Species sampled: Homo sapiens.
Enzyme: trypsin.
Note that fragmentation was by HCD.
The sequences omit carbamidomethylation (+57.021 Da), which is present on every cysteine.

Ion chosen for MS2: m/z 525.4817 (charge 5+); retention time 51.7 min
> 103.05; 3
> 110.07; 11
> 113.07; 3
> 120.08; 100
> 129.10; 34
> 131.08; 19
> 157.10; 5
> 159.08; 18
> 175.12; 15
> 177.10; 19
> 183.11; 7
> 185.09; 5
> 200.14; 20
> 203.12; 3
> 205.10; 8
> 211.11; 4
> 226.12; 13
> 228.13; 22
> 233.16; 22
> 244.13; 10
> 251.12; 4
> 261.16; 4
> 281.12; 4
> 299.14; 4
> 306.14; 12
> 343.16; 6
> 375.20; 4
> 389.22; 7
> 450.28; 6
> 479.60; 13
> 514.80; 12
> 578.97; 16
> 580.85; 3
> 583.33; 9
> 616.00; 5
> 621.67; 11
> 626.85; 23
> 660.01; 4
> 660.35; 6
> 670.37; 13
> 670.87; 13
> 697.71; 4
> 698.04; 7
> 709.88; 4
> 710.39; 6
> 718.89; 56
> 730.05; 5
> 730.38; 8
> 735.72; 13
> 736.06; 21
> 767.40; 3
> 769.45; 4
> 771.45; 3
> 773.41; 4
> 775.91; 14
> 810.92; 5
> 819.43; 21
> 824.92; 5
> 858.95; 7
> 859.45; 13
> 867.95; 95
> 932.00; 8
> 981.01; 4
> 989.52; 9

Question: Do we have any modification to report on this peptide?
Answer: No, there is none to report.

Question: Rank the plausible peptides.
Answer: TGFINLDKPSNPSSHEVVAWIRR
Confidence in the match: very strong

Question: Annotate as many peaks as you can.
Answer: 120.08: F immonium, 867.95: y15 2+, 718.89: y12 2+, 626.85: y10 2+, 228.13: IN internal, 233.16: FI-CO internal, 819.43: y14 2+, 736.06: y19 3+ 13C, 200.14: IN-CO internal, 177.10: GF-CO internal, 131.08: a2, 159.08: b2, 578.97: y15 3+, 175.12: y1, 775.91: y13 2+, 670.87: y11 2+ 13C, 859.45: y15-NH3 2+, 670.37: y11 2+, 479.60: y12 3+, 735.72: y19 3+, 306.14: b3, 514.80: y8 2+, 110.07: H immonium, 621.67: y16 3+, 244.13: DK internal, 989.52: y17 2+, 583.33: y9 2+, 205.10: GF internal, 932.00: y16 2+, 389.22: y9 3+, 858.95: y15-H2O 2+, 698.04: y18 3+ 13C, 450.28: y7 2+, 343.16: NLD internal, 660.35: y17 3+ 13C, 710.39: y12-H2O 2+ 13C, 185.09: PS internal, 157.10: PS-CO internal, 810.92: y14-NH3 2+, 981.01: y17-NH3 2+, 299.14: PSN internal, 660.01: y17 3+, 261.16: FI internal, 773.41: y20 3+, 709.88: y12-H2O 2+, 375.20: FIN internal, 281.12: PSN-H2O internal, 697.71: y18 3+, 767.40: y13-NH3 2+